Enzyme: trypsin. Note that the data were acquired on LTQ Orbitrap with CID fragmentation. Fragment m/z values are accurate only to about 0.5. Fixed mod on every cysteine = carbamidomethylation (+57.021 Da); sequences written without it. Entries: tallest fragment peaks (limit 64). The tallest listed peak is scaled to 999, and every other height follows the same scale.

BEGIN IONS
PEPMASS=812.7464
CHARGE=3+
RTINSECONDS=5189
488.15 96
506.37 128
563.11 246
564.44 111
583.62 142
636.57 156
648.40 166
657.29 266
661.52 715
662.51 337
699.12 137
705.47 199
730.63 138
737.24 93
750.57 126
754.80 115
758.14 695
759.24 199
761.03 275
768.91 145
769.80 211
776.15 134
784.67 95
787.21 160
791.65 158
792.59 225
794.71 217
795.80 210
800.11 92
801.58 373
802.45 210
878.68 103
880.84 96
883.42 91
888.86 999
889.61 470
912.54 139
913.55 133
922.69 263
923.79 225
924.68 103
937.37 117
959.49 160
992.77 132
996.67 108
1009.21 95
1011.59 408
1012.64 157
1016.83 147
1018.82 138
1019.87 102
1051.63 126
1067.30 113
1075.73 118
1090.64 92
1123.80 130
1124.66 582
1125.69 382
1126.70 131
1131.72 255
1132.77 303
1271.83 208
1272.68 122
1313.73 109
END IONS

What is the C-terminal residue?
Arginine, written R.

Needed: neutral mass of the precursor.
2435.217 Da, i.e. (m/z − 1.00728) × 3.

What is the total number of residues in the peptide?
The peptide has 19 residues.

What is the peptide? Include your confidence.
  LPEWEEQVIFNENFPYLLR, high

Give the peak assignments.
888.86  b14++
661.52  y5+
758.14  b12++
1124.66  b9+
1011.59  b8+
1125.69  b9+ iso1
662.51  y5+ iso1
922.69  y7+
1131.72  b18++
563.11  b9++
1271.83  b10+
1012.64  b8+ iso1
636.57  b10++
583.62  y9++
912.54  b7+
1018.82  b16++
1051.63  y8+
1272.68  b10+ iso1
564.44  y4+

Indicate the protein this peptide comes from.
Jouberin (Ahi1, Q8K3E5), residues 267 to 285.

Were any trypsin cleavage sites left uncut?
None.

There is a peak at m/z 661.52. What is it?
That peak, m/z 661.52, is y5+: the last 5 residues (PYLLR), charge 1+.